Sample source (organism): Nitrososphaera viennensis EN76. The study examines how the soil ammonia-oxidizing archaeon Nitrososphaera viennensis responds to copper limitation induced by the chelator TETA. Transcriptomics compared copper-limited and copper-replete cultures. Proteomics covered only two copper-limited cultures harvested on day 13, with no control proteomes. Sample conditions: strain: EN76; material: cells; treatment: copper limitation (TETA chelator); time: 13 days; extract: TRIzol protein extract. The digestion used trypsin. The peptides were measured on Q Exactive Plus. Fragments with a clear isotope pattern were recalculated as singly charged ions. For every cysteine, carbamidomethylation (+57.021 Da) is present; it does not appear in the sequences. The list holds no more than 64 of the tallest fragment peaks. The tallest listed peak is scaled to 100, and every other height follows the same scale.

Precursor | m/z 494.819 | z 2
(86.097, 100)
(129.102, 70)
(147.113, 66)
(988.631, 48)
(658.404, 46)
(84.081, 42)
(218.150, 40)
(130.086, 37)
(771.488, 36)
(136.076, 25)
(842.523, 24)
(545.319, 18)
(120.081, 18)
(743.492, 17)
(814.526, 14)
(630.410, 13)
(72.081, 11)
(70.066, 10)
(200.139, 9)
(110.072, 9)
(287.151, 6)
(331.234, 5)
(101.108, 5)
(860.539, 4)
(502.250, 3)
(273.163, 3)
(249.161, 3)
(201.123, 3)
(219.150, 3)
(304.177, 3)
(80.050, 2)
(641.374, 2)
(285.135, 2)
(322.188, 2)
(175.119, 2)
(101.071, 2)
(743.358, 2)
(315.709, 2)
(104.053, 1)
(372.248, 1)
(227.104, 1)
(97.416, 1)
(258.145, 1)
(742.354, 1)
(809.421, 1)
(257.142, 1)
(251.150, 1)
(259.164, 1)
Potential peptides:
- FRIQLLAK	almost certain, 99%
PTMs: none; Formula: C47H81N13O10; Theoretical neutral mass: 987.6229 Da; Share of listed intensity explained: 87%; Backbone bonds with an ion: 5 of 7; Source protein: Small ribosomal subunit protein uS8 (rps8p, A0A060HD85); Location: 61-68; Protein's organism: Nitrososphaera viennensis; Observed mass: 987.623 Da; Residues the ladder does not order: F1-R2, I3-Q4
Annotation:
86.097,Imm-L/I
129.102,y1-18
147.113,y1
988.631,precursor
658.404,b5
84.081,Imm-K-17
218.150,y2
130.086,y1-17
771.488,b6
842.523,b7
545.319,b4
120.081,Imm-F
743.492,a6
814.526,a7
630.410,a5
200.139,y2-18
287.151,b2-17
331.234,y3
101.108,Imm-K
273.163,b4(2+)
201.123,y2-17
304.177,b2
641.374,b5-17
101.071,Imm-Q